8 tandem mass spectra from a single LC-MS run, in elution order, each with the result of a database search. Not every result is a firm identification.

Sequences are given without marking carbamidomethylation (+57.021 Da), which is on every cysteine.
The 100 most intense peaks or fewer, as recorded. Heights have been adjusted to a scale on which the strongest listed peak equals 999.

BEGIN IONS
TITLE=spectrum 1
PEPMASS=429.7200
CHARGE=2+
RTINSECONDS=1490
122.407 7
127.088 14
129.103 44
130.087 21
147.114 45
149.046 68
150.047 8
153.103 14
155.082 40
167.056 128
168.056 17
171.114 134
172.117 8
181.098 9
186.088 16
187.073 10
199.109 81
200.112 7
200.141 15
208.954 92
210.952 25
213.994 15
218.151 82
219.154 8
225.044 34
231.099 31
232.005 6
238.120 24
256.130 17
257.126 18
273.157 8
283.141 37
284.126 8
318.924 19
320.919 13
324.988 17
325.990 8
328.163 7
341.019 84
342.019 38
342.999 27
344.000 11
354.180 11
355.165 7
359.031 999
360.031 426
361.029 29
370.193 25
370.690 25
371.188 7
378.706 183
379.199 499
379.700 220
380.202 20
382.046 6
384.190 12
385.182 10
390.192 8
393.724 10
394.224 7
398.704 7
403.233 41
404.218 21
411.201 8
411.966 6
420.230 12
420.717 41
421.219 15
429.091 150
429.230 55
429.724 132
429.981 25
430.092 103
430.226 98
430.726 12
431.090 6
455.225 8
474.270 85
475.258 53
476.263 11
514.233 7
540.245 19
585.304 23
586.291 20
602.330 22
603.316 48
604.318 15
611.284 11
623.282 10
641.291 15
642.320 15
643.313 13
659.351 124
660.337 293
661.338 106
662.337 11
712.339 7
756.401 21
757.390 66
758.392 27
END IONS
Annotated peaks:
129.103: y1-H2O
130.087: y1-NH3
147.114: y1
171.114: a2
172.117: a2 M+1
181.098: b2-H2O
199.109: b2
200.112: b2 M+1
200.141: y2-H2O
218.151: y2
219.154: y2 M+1
238.120: b3-H2O
256.130: b3
257.126: internal GQA
283.141: internal PGQ
354.180: internal PGQA
370.690: y8-NH3++
371.188: y8-NH3++ M+1
379.199: y8++
379.700: y8++ M+1
380.202: y8++ M+2
384.190: b4
404.218: y4
411.201: internal PGQAG
420.717: parent-H2O++
421.219: parent-H2O++ M+1
429.724: parent++
430.226: parent++ M+1
430.726: parent++ M+2
455.225: b5
475.258: y5
476.263: y5 M+1
540.245: internal PGQAGQ(+0.98)
586.291: y6-NH3
603.316: y6
604.318: y6 M+1
623.282: b7-H2O
641.291: b7
643.313: y7-NH3
660.337: y7
661.338: y7 M+1
662.337: y7 M+2
757.390: y8
758.392: y8 M+1
Top candidate: TPGQAGQ(+0.98)AK 75%; or TPGQ(+0.98)AGQAK 15%
Observed mass: 857.425 Da

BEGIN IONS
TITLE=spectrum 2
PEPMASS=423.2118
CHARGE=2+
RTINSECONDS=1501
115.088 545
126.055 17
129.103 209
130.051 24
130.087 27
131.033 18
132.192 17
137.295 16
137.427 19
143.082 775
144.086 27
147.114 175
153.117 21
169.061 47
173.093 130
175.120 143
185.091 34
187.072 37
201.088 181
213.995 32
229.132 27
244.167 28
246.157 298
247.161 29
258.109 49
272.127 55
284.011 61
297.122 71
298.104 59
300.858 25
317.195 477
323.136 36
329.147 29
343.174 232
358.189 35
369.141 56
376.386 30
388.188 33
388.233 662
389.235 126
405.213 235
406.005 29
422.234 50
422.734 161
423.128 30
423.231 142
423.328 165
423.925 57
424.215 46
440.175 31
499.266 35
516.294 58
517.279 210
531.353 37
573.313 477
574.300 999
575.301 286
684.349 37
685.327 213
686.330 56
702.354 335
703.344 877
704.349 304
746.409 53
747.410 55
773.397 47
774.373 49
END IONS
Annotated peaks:
115.088: a2
143.082: b2
144.086: b2 M+1
169.061: internal EG-H2O
173.093: internal AE-CO
175.120: y1
187.072: internal EG
201.088: internal AE
229.132: y2-NH3
246.157: y2
247.161: y2 M+1
258.109: internal AEG
272.127: b3
317.195: y3
329.147: b4
343.174: y7-H2O++
388.233: y4
389.235: y4 M+1
440.175: b5-H2O
517.279: y5
574.300: y6
575.301: y6 M+1
685.327: y7-H2O
686.330: y7-H2O M+1
703.344: y7
704.349: y7 M+1
774.373: y8
Top candidate: AAEGQ(+0.98)AAAR 99%
Calculated mass: 844.4039 Da
Precursor mass error: +6.1 ppm
Bond coverage: 8 of 8
Observed mass: 844.409 Da
Order not shown by the fragments: none

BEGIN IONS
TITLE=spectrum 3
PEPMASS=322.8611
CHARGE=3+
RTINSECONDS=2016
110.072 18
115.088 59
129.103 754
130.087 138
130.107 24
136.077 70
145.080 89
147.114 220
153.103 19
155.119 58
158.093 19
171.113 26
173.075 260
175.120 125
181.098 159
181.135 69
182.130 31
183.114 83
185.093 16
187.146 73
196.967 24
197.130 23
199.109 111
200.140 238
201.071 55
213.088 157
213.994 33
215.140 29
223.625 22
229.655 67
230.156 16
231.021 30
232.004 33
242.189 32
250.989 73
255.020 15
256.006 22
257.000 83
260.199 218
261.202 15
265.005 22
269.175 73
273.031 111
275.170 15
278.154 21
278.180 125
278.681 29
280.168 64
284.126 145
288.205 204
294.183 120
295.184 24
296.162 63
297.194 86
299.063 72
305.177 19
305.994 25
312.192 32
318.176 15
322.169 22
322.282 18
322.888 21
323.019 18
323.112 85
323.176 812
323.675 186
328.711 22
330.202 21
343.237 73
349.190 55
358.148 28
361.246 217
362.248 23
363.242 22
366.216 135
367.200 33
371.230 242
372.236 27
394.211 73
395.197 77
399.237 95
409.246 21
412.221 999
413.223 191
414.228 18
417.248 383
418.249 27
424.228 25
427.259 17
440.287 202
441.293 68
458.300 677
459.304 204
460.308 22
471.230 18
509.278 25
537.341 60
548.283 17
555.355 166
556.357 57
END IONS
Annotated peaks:
129.103: y1-H2O
130.087: y1-NH3
130.107: y1-H2O M+1
147.114: y1
171.113: internal PT-CO
181.098: internal PT-H2O
182.130: b2-H2O
183.114: b2-NH3
185.093: internal PD-CO
187.146: internal TL-CO
197.130: internal TL-H2O
199.109: internal PT
200.140: b2
213.088: internal PD
215.140: internal TL
229.655: y4++
230.156: y4++ M+1
242.189: y2-H2O
260.199: y2
261.202: y2 M+1
269.175: y5-H2O++
278.154: internal PPT-H2O
278.180: y5++
278.681: y5++ M+1
280.168: b3-NH3
284.126: internal APD
294.183: internal PTL-H2O
295.184: internal PTL-H2O M+1
296.162: internal PPT
297.194: b3
312.192: internal PTL
343.237: y3-H2O
361.246: y3
362.248: y3 M+1
394.211: b4-H2O
395.197: b4-NH3
409.246: internal PPTL
412.221: b4
413.223: b4 M+1
414.228: b4 M+2
440.287: y4-H2O
441.293: y4-H2O M+1
458.300: y4
459.304: y4 M+1
460.308: y4 M+2
509.278: b5
537.341: y5-H2O
555.355: y5
556.357: y5 M+1
Top candidate: KAPDPPTLK 99%
Calculated mass: 965.5546 Da
Precursor mass error: +7.1 ppm
Bond coverage: 7 of 8
Observed mass: 965.561 Da
Order not shown by the fragments: K1-A2

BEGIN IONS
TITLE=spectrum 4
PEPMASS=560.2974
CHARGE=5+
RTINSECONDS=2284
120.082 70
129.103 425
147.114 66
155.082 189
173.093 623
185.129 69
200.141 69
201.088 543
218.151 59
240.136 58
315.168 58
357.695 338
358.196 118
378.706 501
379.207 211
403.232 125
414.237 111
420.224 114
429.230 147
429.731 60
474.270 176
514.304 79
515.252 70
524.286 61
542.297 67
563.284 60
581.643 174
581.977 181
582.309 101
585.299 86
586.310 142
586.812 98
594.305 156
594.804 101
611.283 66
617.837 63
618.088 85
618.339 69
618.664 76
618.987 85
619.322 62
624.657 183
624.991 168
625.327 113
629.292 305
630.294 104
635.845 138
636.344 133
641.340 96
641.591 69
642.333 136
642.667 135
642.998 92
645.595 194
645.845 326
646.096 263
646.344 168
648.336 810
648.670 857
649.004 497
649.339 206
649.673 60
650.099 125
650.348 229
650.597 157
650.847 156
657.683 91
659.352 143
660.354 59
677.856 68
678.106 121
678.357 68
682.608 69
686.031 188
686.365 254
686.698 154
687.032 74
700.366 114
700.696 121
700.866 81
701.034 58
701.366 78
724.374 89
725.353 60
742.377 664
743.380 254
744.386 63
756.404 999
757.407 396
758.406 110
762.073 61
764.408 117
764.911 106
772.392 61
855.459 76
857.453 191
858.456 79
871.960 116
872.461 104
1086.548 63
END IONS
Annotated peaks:
129.103: y1-H2O
147.114: y1
155.082: internal PG
173.093: a2
185.129: internal LA
200.141: y2-H2O
201.088: b2
218.151: y2
315.168: internal EGK
378.706: y8++
379.207: y8++ M+1
403.232: y4
414.237: internal KEVG
420.224: y9-H2O++
429.230: y9++
429.731: y9++ M+1
474.270: y5
515.252: b5
581.643: y17+++
581.977: y17+++ M+1
582.309: y17+++ M+2
585.299: y6-NH3
586.310: y12++
586.812: y12++ M+1
611.283: b6-H2O
624.657: y18+++
624.991: y18+++ M+1
625.327: y18+++ M+2
629.292: b6
630.294: b6 M+1
635.845: y13++
636.344: y13++ M+1
648.336: y19+++
648.670: y19+++ M+1
649.004: y19+++ M+2
649.339: y19+++ M+3
659.352: y7
660.354: y7 M+1
686.031: y20+++
686.365: y20+++ M+1
686.698: y20+++ M+2
687.032: y20+++ M+3
700.366: y14++
700.866: y14++ M+1
701.366: y14++ M+2
725.353: b7-NH3
742.377: b7
743.380: b7 M+1
744.386: b7 M+2
756.404: y8
757.407: y8 M+1
758.406: y8 M+2
764.408: y15++
764.911: y15++ M+1
855.459: b8
857.453: y9
858.456: y9 M+1
871.960: y17++
872.461: y17++ M+1
Top candidate: AEEGKNILAESQKEVGEKTPGQAGQAK 99%
Calculated mass: 2796.4254 Da
Precursor mass error: +9.0 ppm
Bond coverage: 18 of 26
Observed mass: 2796.451 Da
Order not shown by the fragments: A1-E2, E3-K5, S11-Q12, G16-K18, G21-Q22, G24-Q25

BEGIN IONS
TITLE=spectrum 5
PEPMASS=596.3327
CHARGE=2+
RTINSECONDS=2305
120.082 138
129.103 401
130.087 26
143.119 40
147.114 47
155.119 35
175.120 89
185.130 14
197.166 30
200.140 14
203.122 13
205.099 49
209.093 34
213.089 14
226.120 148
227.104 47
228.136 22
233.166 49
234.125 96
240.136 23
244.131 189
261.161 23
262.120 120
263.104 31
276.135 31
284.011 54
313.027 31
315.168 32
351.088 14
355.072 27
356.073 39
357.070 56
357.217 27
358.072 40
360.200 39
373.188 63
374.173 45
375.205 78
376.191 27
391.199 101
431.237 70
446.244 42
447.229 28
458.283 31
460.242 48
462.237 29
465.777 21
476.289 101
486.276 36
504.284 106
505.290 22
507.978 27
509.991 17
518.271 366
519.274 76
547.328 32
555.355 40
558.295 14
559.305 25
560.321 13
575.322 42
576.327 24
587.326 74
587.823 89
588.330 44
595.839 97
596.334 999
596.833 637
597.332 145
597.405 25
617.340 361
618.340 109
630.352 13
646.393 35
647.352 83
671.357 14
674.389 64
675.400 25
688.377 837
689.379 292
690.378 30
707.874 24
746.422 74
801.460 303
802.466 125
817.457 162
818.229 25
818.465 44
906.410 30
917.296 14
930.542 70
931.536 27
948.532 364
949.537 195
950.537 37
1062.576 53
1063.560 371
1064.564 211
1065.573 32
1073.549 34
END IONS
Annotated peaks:
120.082: immonium F
175.120: y1
185.130: internal IA
226.120: b2-H2O
227.104: b2-NH3
233.166: internal FI-CO
244.131: b2
261.161: internal FI
263.104: internal N(+0.98)F
360.200: y3
373.188: b3-H2O
374.173: b3-NH3
376.191: internal N(+0.98)FI
391.199: b3
431.237: y4
447.229: internal N(+0.98)FIA
476.289: a4
486.276: b4-H2O
504.284: b4
505.290: b4 M+1
518.271: y5
519.274: y5 M+1
547.328: a5
558.295: b5-NH3
575.322: b5
576.327: b5 M+1
587.326: parent-H2O++
587.823: parent-NH3++
588.330: parent-NH3++ M+1
596.334: parent++
596.833: parent++ M+1
597.332: parent++ M+2
617.340: y6
618.340: y6 M+1
646.393: a6
674.389: b6
688.377: y7
689.379: y7 M+1
690.378: y7 M+2
801.460: y8
802.466: y8 M+1
948.532: y9
949.537: y9 M+1
950.537: y9 M+2
1063.560: y10
1064.564: y10 M+1
1065.573: y10 M+2
Top candidate: KN(+0.98)FIAVSAANR 99%
Calculated mass: 1190.6408 Da
Precursor mass error: +8.4 ppm
Bond coverage: 9 of 10
Observed mass: 1190.651 Da
Order not shown by the fragments: A9-N10

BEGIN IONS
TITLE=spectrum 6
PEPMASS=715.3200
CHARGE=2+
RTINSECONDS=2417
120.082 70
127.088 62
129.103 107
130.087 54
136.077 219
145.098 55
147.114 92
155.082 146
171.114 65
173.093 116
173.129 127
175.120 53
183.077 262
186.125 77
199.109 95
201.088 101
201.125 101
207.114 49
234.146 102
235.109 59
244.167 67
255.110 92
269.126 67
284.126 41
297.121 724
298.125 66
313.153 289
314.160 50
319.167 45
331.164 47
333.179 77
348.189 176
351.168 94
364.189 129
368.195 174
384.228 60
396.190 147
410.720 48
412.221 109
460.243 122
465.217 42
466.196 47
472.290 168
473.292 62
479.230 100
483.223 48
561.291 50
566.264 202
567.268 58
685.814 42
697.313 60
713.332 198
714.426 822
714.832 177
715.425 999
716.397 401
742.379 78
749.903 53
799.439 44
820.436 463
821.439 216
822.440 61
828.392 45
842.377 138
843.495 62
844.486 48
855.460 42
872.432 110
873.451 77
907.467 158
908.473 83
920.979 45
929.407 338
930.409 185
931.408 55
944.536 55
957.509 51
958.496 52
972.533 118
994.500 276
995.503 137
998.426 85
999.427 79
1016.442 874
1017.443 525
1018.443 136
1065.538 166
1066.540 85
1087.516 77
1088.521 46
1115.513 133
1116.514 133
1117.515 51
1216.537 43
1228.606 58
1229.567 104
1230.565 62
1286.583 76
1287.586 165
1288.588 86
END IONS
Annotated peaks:
120.082: immonium F
129.103: y1-H2O
130.087: y1-NH3
147.114: y1
173.093: a2
183.077: b2-H2O
201.088: b2
207.114: internal FS-CO
234.146: y2
235.109: internal FS
297.121: b3-H2O
298.125: b3-H2O M+1
331.164: y3-NH3
348.189: y3
396.190: b4-H2O
479.230: y4
483.223: b5-H2O
566.264: y5
567.268: y5 M+1
713.332: y6
842.377: y7
929.407: y8
930.409: y8 M+1
931.408: y8 M+2
998.426: y9-H2O
999.427: y9-H2O M+1
1016.442: y9
1017.443: y9 M+1
1018.443: y9 M+2
1115.513: y10
1116.514: y10 M+1
1117.515: y10 M+2
1229.567: y11
1230.565: y11 M+1
1286.583: y12
Top candidate: (+42.01)-TGNVSSEFSMNSK 99%
Calculated mass: 1428.6191 Da
Precursor mass error: +4.4 ppm
Bond coverage: 12 of 12
Observed mass: 1428.625 Da
Order not shown by the fragments: none

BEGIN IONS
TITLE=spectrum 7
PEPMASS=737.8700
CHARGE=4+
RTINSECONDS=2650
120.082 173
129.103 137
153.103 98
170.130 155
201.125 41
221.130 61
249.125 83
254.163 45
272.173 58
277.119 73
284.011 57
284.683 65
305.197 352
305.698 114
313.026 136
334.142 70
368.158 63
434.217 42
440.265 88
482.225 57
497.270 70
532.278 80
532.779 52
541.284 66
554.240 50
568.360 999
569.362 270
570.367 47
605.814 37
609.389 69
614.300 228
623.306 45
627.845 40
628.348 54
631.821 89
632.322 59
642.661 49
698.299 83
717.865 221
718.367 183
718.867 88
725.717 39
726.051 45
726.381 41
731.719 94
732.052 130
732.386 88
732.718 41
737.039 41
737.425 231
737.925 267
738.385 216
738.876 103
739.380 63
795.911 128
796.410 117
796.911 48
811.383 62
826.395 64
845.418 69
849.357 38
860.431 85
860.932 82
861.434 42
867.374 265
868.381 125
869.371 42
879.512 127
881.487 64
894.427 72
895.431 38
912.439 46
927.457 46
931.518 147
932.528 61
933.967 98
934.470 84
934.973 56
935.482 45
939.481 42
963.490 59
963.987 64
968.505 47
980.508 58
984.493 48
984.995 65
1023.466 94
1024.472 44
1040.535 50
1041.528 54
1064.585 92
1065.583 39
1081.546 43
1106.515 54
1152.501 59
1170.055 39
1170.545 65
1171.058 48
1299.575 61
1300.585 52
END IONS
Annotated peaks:
120.082: immonium F
129.103: y1-H2O
201.125: y2-NH3
284.683: y5++
334.142: internal FEG
482.225: internal PPSEA
554.240: internal PMTHS
568.360: y5
569.362: y5 M+1
570.367: y5 M+2
717.865: y13++
718.367: y13++ M+1
718.867: y13++ M+2
795.911: y15++
796.410: y15++ M+1
796.911: y15++ M+2
860.431: y16++
860.932: y16++ M+1
861.434: y16++ M+2
881.487: y8
933.967: y17++
934.470: y17++ M+1
934.973: y17++ M+2
935.482: y17++ M+3
963.490: b9-H2O
984.493: y18++
984.995: y18++ M+1
Top candidate: (+42.01)-KPPSEASELTFEGVPMTHSPTDPRPAK 60%; or K(+42.01)PPSEASELTFEGVPMTHSPTDPRPAK 25%
Observed mass: 2947.451 Da

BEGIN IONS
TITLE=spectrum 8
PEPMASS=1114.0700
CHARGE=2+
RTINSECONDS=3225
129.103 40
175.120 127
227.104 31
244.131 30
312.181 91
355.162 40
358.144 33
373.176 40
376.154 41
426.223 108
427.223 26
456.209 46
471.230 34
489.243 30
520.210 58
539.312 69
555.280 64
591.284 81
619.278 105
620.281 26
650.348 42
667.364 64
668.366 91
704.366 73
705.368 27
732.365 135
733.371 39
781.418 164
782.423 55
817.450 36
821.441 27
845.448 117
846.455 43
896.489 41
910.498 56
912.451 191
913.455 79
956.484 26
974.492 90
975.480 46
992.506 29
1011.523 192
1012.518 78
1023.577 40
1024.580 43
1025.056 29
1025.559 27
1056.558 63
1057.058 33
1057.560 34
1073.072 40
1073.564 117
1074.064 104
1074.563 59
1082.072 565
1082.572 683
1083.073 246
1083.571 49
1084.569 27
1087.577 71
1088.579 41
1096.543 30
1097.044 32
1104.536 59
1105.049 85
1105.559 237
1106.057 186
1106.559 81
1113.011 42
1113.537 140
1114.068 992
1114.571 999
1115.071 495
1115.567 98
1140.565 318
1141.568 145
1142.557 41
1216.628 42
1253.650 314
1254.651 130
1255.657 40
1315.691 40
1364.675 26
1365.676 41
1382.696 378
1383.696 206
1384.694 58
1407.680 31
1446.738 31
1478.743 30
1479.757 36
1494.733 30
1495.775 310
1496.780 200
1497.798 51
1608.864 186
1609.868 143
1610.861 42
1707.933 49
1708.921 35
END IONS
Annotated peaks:
175.120: y1
227.104: b2-NH3
244.131: b2
312.181: y2
355.162: b3-H2O
358.144: internal EM(+15.99)V-H2O
373.176: b3
376.154: internal EM(+15.99)V
426.223: y3
427.223: y3 M+1
456.209: b4-CH4SO
489.243: internal EM(+15.99)VL
520.210: b4
539.312: y4
555.280: b5-CH4SO
591.284: a5
619.278: b5
620.281: b5 M+1
667.364: y5
668.366: b6-CH4SO
704.366: a6
705.368: a6 M+1
732.365: b6
733.371: b6 M+1
781.418: y6
782.423: y6 M+1
817.450: a7
845.448: b7
846.455: b7 M+1
910.498: b8-CH4SO
912.451: y7
913.455: y7 M+1
956.484: b8-H2O
974.492: b8
992.506: y16++
1011.523: y8
1012.518: y8 M+1
1023.577: b9-CH4SO
1024.580: b9-CH4SO M+1
1056.558: y17++
1057.058: y17++ M+1
1057.560: y17++ M+2
1082.072: parent-CH4SO++
1082.572: parent-CH4SO++ M+1
1083.073: parent-CH4SO++ M+2
1083.571: parent-CH4SO++ M+3
1087.577: b9
1088.579: b9 M+1
1105.559: parent-NH3++
1106.057: parent-NH3++ M+1
1106.559: parent-NH3++ M+2
1114.068: parent++
1114.571: parent++ M+1
1115.071: parent++ M+2
1115.567: parent++ M+3
1140.565: y9
1141.568: y9 M+1
1216.628: b10
1253.650: y10
1254.651: y10 M+1
1255.657: y10 M+2
1315.691: b11
1364.675: y11-H2O
1365.676: y11-NH3
1382.696: y11
1383.696: y11 M+1
1384.694: y11 M+2
1446.738: b12
1478.743: y12-NH3
1479.757: y12-NH3 M+1
1495.775: y12
1496.780: b13-CH4SO
1608.864: y13
1609.868: y13 M+1
1610.861: y13 M+2
1707.933: y14
Top candidate: DKEM(+15.99)VLLEIEVMNQLNHR 99%
Calculated mass: 2226.1137 Da
Precursor mass error: +5.3 ppm
Bond coverage: 17 of 17
Observed mass: 2226.125 Da
Order not shown by the fragments: none

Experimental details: The sample was sourced from Homo sapiens. Proteins were cut into peptides with trypsin. Fragmentation = HCD.